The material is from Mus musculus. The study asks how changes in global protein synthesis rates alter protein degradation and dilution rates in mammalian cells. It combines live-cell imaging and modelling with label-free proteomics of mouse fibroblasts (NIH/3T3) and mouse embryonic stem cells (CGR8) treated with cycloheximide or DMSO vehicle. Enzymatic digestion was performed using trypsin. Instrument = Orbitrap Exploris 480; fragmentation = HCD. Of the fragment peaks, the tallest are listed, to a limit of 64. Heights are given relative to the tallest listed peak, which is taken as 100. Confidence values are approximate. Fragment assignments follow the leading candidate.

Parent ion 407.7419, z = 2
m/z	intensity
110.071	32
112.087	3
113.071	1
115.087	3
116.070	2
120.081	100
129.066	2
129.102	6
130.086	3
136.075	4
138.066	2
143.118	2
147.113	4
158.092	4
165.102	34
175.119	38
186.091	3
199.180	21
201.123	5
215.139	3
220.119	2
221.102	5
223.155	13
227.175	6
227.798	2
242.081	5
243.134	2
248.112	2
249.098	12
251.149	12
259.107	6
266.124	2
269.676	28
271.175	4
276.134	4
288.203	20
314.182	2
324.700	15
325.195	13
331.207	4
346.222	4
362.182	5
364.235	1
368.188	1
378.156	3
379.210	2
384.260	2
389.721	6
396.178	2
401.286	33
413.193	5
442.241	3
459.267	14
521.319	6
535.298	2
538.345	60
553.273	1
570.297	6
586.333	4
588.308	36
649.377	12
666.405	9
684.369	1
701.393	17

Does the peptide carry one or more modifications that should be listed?
No, none to report.

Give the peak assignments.
imm(R-17)	112.087
y1-17	158.092
y1	175.119
a2	199.180
b2	227.175
y3-17	314.182
y3	331.207
y4-17	442.241
y4	459.267
y5-18	570.297
y5	588.308
y6-17	684.369
y6	701.393

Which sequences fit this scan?
1. LLEQGVR (secure)

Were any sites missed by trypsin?
Count: 0.